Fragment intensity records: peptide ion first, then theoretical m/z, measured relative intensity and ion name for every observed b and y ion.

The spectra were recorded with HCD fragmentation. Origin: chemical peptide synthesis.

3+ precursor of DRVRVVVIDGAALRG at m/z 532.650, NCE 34
264.156 14 b4++
272.135 4 b2
345.224 6 y3
363.224 9 b6++
412.759 12 b7++
416.262 14 y4
469.301 30 b8++
487.299 8 y5
526.814 78 b9++
527.305 71 b4
544.320 100 y6
555.325 9 b10++
590.844 31 b11++
626.362 45 b12++
626.373 45 b5
659.347 67 y7
662.907 15 y13++
682.904 10 b13++
772.431 30 y8
871.500 11 y9
970.568 5 y10

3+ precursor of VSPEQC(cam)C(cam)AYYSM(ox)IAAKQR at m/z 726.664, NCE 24
175.119 3 y1
187.108 29 b2
287.177 3 y5++
303.178 2 y2
413.203 2 b4
431.272 3 y3
460.753 4 y8++
502.310 5 y4
541.262 2 b5
542.284 4 y9++
573.347 8 y5
623.816 5 y10++
659.335 3 y11++
686.431 3 y6
739.350 12 y12++
819.365 34 y13++
883.395 39 y14++
920.498 5 y8
947.916 20 y15++
996.442 100 y16++
1039.958 12 y17++
1083.562 2 y9

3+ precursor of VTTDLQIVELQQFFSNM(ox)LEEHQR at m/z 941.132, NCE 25
175.119 19 y1
201.123 82 b2
302.171 17 b3
417.198 25 b4
771.425 27 b7
976.452 53 y15++
999.536 20 b9
1025.986 100 y16++
1082.528 96 y17++
1146.557 68 y18++
1311.137 94 y21++

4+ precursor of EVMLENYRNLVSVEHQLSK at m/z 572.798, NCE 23
147.113 1 y1
229.118 8 b2
234.145 1 y2
306.677 1 y5++
347.229 1 y3
360.159 1 b3
371.198 1 y6++
420.732 1 y7++
464.248 6 y8++
470.600 2 y12+++
475.287 1 y4
513.783 9 y9++
518.250 2 b8++
524.955 6 y13+++
562.969 27 y14+++
570.325 1 y10++
602.285 1 b5
605.983 100 y15+++
612.346 3 y5
627.346 2 y11++
643.678 85 y16+++
681.348 2 b11++
687.358 76 y17+++
705.397 1 y12++
720.381 2 y18+++
741.389 3 y6
840.457 2 y7
843.950 2 y14++
908.471 4 y15++
927.489 9 y8
965.013 1 y16++
1026.558 1 y9

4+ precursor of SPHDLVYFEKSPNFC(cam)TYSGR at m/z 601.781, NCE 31
175.119 15 y1
185.092 9 b2
232.140 7 y2
241.622 3 y4++
319.172 40 y3
322.151 6 b3
325.169 4 b6++
372.161 3 y6++
437.178 9 b4
445.695 4 y7++
480.235 3 b8++
482.236 63 y4
550.262 23 b5
554.603 4 b14+++
583.283 100 y5
649.330 43 b6
652.320 9 b11++
658.806 7 y11++
700.846 5 b12++
723.328 3 y12++
743.314 22 y6
757.867 28 b13++
796.862 11 y13++
812.394 19 b7
831.402 10 b14++
878.393 8 y14++
890.383 8 y7
959.462 7 b8
1088.505 5 b9
1101.478 8 y9

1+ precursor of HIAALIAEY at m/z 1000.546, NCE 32
251.150 57 b2
311.124 2 y2
322.187 31 b3
382.161 2 y3
393.224 79 b4
506.309 100 b5
619.393 41 b6
690.430 19 b7
819.472 13 b8

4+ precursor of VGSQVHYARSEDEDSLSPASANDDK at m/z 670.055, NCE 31
147.113 8 y1
157.097 6 b2
262.140 15 y2
372.188 5 b4
377.167 3 y3
409.188 90 y8++
452.704 18 y9++
471.256 5 b5
491.210 11 y4
554.245 7 b15+++
562.247 13 y5
607.799 3 b11++
608.315 10 b6
610.276 4 y12++
620.950 10 b17+++
649.279 49 y6
665.313 17 b12++
720.316 33 y7
729.834 9 b13++
771.378 10 b7
787.348 41 b14++
817.369 80 y8
830.864 100 b15++
842.416 6 b8
887.406 25 b16++
904.401 21 y9
930.922 23 b17++

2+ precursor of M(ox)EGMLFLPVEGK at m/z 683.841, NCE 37
147.113 7 y1
204.134 22 y2
277.085 42 b2
333.177 30 y3
334.107 46 b3
432.245 8 y4
465.147 7 b4
517.291 1 y9++
529.298 100 y5
578.231 2 b5
642.382 18 y6
725.300 2 b6
789.451 12 y7
838.384 1 b7
902.535 6 y8
935.437 1 b8
1033.575 1 y9
1090.597 3 y10
1219.639 1 y11